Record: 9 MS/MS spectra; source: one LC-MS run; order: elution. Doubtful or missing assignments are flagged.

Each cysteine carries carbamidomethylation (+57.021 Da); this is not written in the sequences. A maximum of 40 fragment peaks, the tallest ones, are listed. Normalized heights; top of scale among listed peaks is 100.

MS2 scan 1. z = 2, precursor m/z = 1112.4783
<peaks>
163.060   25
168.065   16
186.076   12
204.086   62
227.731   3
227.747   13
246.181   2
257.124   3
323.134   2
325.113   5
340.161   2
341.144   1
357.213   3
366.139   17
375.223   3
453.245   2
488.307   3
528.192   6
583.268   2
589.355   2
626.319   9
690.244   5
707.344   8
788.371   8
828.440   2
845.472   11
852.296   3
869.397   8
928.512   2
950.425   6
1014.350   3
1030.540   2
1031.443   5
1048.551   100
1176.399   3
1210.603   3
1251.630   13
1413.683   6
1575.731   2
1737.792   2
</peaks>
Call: AN[Glycan:HexNAc2Hex6]ATIEVK 90%
Modified residues: an N-glycan of composition HexNAc2Hex6 on N2
What each peak is:
<peaks>
163.060   25 = unassigned
168.065   16 = HexNAc-2H2O oxonium
186.076   12 = HexNAc-H2O oxonium
204.086   62 = HexNAc oxonium
227.731   3 = unassigned
227.747   13 = unassigned
246.181   2 = y2
257.124   3 = b3
323.134   2 = unassigned
325.113   5 = unassigned
340.161   2 = b4-H2O
341.144   1 = b4-NH3
357.213   3 = y3-H2O
366.139   17 = HexHexNAc oxonium
375.223   3 = y3
453.245   2 = b5-H2O
488.307   3 = y4
528.192   6 = Hex2HexNAc oxonium
583.268   2 = b6-NH3
589.355   2 = y5
626.319   9 = Y2++
690.244   5 = unassigned
707.344   8 = Y3++
788.371   8 = Y4++
828.440   2 = unassigned
845.472   11 = Y0
852.296   3 = unassigned
869.397   8 = Y5++
928.512   2 = unassigned
950.425   6 = unassigned
1014.350   3 = unassigned
1030.540   2 = unassigned
1031.443   5 = unassigned
1048.551   100 = Y1
1176.399   3 = unassigned
1210.603   3 = unassigned
1251.630   13 = Y2
1413.683   6 = Y3
1575.731   2 = Y4
1737.792   2 = Y5
</peaks>

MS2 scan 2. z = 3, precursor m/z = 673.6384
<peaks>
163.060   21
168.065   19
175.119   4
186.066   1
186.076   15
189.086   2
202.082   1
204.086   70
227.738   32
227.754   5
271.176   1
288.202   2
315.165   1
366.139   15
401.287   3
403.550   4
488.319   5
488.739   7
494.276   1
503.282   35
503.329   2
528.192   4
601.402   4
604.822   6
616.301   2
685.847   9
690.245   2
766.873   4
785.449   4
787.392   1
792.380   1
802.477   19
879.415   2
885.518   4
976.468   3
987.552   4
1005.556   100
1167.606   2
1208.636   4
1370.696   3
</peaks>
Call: SN[Glycan:HexNAc2Hex5]ISILR 90%
Modified residues: an N-glycan of composition HexNAc2Hex5 on N2
What each peak is:
<peaks>
163.060   21 = unassigned
168.065   19 = HexNAc-2H2O oxonium
175.119   4 = y1
186.066   1 = unassigned
186.076   15 = HexNAc-H2O oxonium
189.086   2 = unassigned
202.082   1 = b2
204.086   70 = HexNAc oxonium
227.738   32 = unassigned
227.754   5 = unassigned
271.176   1 = y2-NH3
288.202   2 = y2
315.165   1 = b3
366.139   15 = HexHexNAc oxonium
401.287   3 = y3
403.550   4 = Y2+++
488.319   5 = y4
488.739   7 = unassigned
494.276   1 = unassigned
503.282   35 = Y1++
503.329   2 = unassigned
528.192   4 = Hex2HexNAc oxonium
601.402   4 = y5
604.822   6 = Y2++
616.301   2 = unassigned
685.847   9 = Y3++
690.245   2 = unassigned
766.873   4 = Y4++
785.449   4 = unassigned
787.392   1 = unassigned
792.380   1 = unassigned
802.477   19 = Y0
879.415   2 = unassigned
885.518   4 = unassigned
976.468   3 = unassigned
987.552   4 = unassigned
1005.556   100 = Y1
1167.606   2 = unassigned
1208.636   4 = Y2
1370.696   3 = Y3
</peaks>

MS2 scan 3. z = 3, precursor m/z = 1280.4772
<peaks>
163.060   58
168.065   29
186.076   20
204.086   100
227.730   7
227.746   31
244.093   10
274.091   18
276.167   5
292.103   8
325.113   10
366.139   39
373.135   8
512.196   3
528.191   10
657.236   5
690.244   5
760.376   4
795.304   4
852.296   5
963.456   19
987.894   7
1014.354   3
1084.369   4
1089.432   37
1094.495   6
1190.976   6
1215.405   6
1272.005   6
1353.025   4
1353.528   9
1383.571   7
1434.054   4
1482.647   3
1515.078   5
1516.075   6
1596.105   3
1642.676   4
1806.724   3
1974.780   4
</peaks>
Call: DQEYCVCEMPCNLTR plus an N-glycan near 1865 Da; its composition is open 90%
What each peak is:
<peaks>
163.060   58 = unassigned
168.065   29 = HexNAc-2H2O oxonium
186.076   20 = HexNAc-H2O oxonium
204.086   100 = HexNAc oxonium
227.730   7 = unassigned
227.746   31 = unassigned
244.093   10 = b2
274.091   18 = unassigned
276.167   5 = y2
292.103   8 = unassigned
325.113   10 = unassigned
366.139   39 = HexHexNAc oxonium
373.135   8 = b3
512.196   3 = unassigned
528.191   10 = Hex2HexNAc oxonium
657.236   5 = unassigned
690.244   5 = unassigned
760.376   4 = y6
795.304   4 = b6
852.296   5 = unassigned
963.456   19 = unassigned
987.894   7 = Y0++
1014.354   3 = unassigned
1084.369   4 = b8
1089.432   37 = Y1++
1094.495   6 = unassigned
1190.976   6 = Y2++
1215.405   6 = b9
1272.005   6 = Y3++
1353.025   4 = Y4++
1353.528   9 = Y4++ 13C
1383.571   7 = unassigned
1434.054   4 = Y5++
1482.647   3 = unassigned
1515.078   5 = unassigned
1516.075   6 = unassigned
1596.105   3 = unassigned
1642.676   4 = unassigned
1806.724   3 = unassigned
1974.780   4 = Y0
</peaks>

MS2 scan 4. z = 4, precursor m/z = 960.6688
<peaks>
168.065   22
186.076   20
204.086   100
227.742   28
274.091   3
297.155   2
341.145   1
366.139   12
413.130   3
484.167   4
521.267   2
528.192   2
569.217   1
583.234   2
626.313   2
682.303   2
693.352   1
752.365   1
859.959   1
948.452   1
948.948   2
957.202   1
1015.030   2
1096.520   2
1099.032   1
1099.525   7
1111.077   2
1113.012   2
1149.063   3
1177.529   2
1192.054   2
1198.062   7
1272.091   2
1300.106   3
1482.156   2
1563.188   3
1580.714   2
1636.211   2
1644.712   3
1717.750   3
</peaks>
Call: no confident match

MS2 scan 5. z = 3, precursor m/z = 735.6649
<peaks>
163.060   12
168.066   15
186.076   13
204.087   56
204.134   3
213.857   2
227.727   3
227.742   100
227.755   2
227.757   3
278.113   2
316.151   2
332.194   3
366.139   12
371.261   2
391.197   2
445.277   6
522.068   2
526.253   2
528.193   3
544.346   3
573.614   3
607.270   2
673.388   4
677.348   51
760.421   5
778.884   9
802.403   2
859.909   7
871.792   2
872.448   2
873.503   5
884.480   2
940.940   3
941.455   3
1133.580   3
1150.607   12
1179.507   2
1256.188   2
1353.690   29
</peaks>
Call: YN[Glycan:HexNAc2Hex4]LSEVLQGK 90%
Modified residues: an N-glycan of composition HexNAc2Hex4 on N2
What each peak is:
<peaks>
163.060   12 = unassigned
168.066   15 = HexNAc-2H2O oxonium
186.076   13 = HexNAc-H2O oxonium
204.087   56 = HexNAc oxonium
204.134   3 = y2
213.857   2 = unassigned
227.727   3 = unassigned
227.742   100 = unassigned
227.755   2 = unassigned
227.757   3 = unassigned
278.113   2 = b2
316.151   2 = int. SEV
332.194   3 = y3
366.139   12 = HexHexNAc oxonium
371.261   2 = unassigned
391.197   2 = b3
445.277   6 = y4
522.068   2 = unassigned
526.253   2 = unassigned
528.193   3 = Hex2HexNAc oxonium
544.346   3 = y5
573.614   3 = Y3+++
607.270   2 = b5
673.388   4 = y6
677.348   51 = Y1++
760.421   5 = y7
778.884   9 = Y2++
802.403   2 = b7-NH3
859.909   7 = Y3++
871.792   2 = unassigned
872.448   2 = unassigned
873.503   5 = y8
884.480   2 = unassigned
940.940   3 = Y4++
941.455   3 = unassigned
1133.580   3 = unassigned
1150.607   12 = Y0
1179.507   2 = unassigned
1256.188   2 = unassigned
1353.690   29 = Y1
</peaks>

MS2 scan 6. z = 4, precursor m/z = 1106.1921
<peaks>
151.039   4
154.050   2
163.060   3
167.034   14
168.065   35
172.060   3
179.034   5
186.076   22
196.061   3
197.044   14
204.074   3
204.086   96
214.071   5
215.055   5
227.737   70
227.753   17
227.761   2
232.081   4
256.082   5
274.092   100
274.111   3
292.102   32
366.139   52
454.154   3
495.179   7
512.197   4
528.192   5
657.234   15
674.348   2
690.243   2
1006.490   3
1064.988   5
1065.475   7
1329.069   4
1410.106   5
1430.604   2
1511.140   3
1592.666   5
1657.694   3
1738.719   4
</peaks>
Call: not identified

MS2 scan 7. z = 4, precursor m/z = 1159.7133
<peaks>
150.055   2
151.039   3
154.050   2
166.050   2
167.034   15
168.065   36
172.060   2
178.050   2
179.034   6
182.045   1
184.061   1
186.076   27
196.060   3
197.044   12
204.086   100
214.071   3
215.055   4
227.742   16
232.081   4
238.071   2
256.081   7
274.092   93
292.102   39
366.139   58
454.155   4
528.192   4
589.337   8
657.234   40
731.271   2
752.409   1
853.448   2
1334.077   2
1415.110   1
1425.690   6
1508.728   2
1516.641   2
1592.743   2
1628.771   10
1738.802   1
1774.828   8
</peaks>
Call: N[Glycan:HexNAc6Hex6Fuc1NeuAc3]ESLETYPLTMK 90%
Modified residues: an N-glycan of composition HexNAc6Hex6Fuc1NeuAc3 on N1
What each peak is:
<peaks>
150.055   2 = unassigned
151.039   3 = unassigned
154.050   2 = unassigned
166.050   2 = unassigned
167.034   15 = unassigned
168.065   36 = HexNAc-2H2O oxonium
172.060   2 = unassigned
178.050   2 = unassigned
179.034   6 = unassigned
182.045   1 = unassigned
184.061   1 = unassigned
186.076   27 = HexNAc-H2O oxonium
196.060   3 = unassigned
197.044   12 = unassigned
204.086   100 = HexNAc oxonium
214.071   3 = unassigned
215.055   4 = unassigned
227.742   16 = unassigned
232.081   4 = unassigned
238.071   2 = unassigned
256.081   7 = unassigned
274.092   93 = NeuAc-H2O oxonium
292.102   39 = NeuAc oxonium
366.139   58 = HexHexNAc oxonium
454.155   4 = unassigned
528.192   4 = Hex2HexNAc oxonium
589.337   8 = y5
657.234   40 = HexHexNAcNeuAc oxonium
731.271   2 = unassigned
752.409   1 = y6
853.448   2 = y7
1334.077   2 = unassigned
1415.110   1 = unassigned
1425.690   6 = Y0
1508.728   2 = unassigned
1516.641   2 = unassigned
1592.743   2 = unassigned
1628.771   10 = Y1
1738.802   1 = unassigned
1774.828   8 = Y1+Fuc
</peaks>

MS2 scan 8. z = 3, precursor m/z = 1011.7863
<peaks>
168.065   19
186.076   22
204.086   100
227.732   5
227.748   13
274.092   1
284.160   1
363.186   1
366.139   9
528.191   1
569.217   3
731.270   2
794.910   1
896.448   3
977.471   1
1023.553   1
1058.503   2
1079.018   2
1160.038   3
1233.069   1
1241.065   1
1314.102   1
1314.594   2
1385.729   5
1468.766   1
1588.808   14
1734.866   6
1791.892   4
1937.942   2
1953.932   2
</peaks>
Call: no confident match

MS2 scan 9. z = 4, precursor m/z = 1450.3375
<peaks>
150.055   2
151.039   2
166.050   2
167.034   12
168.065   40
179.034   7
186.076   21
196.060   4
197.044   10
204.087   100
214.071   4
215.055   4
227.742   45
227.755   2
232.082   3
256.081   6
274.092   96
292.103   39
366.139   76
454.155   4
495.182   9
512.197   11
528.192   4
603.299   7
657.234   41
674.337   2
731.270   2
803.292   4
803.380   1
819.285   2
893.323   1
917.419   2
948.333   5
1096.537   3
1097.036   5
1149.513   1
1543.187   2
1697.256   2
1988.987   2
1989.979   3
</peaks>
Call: AVISLLNETMNEAPEETK plus an N-glycan near 3809 Da; its composition is open 90%
What each peak is:
<peaks>
150.055   2 = unassigned
151.039   2 = unassigned
166.050   2 = unassigned
167.034   12 = unassigned
168.065   40 = HexNAc-2H2O oxonium
179.034   7 = unassigned
186.076   21 = HexNAc-H2O oxonium
196.060   4 = unassigned
197.044   10 = unassigned
204.087   100 = HexNAc oxonium
214.071   4 = unassigned
215.055   4 = unassigned
227.742   45 = unassigned
227.755   2 = unassigned
232.082   3 = unassigned
256.081   6 = unassigned
274.092   96 = NeuAc-H2O oxonium
292.103   39 = NeuAc oxonium
366.139   76 = HexHexNAc oxonium
454.155   4 = unassigned
495.182   9 = unassigned
512.197   11 = HexHexNAcFuc oxonium
528.192   4 = Hex2HexNAc oxonium
603.299   7 = y5
657.234   41 = HexHexNAcNeuAc oxonium
674.337   2 = y6
731.270   2 = unassigned
803.292   4 = unassigned
803.380   1 = y7
819.285   2 = unassigned
893.323   1 = unassigned
917.419   2 = y8
948.333   5 = unassigned
1096.537   3 = Y1++
1097.036   5 = Y1++ 13C
1149.513   1 = y10
1543.187   2 = unassigned
1697.256   2 = unassigned
1988.987   2 = Y0
1989.979   3 = Y0 13C
</peaks>

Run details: Protein cleavage by trypsin. Fragment ions were generated by HCD.